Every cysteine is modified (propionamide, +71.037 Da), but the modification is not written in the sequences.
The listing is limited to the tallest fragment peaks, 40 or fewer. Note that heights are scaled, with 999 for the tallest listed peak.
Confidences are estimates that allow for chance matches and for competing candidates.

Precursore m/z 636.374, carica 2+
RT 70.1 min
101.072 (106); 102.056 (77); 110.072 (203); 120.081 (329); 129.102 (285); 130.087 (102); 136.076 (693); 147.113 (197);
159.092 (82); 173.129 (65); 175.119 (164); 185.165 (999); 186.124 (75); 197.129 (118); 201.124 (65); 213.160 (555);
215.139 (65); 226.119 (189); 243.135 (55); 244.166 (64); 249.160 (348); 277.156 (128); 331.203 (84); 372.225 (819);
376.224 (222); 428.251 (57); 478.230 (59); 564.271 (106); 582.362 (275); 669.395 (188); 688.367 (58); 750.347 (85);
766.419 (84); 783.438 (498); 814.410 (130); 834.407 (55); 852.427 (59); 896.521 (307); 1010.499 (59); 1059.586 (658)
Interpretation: VIYINSPLPQK
Chance of being right: 99%
Mods: none
Elemental formula: C60H98N14O16
Calculated mass: 1270.7285 Da
Intensity explained: 76%
Bond coverage: 7 of 10
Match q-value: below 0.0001
Protein's organism: Homo sapiens
Residues the ladder does not order: V1-I2, P7-L8, P9-Q10
Marked peaks:
101.07  immonium Q
129.10  y1-H2O+
130.09  y1-NH3+
136.08  immonium Y
147.11  y1+
185.17  a2+
213.16  b2+
226.12  PQ internal
249.16  IY-CO internal
277.16  IY internal
372.23  y3+
376.22  b3+
478.23  YINS internal
582.36  y5+
669.40  y6+
783.44  y7+
896.52  y8+
1059.59  y9+

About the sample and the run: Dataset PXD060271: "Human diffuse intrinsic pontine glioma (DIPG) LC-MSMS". Species sampled: Homo sapiens. The sample was digested using trypsin. MS instrument: Q Exactive HF | fragmentation: HCD.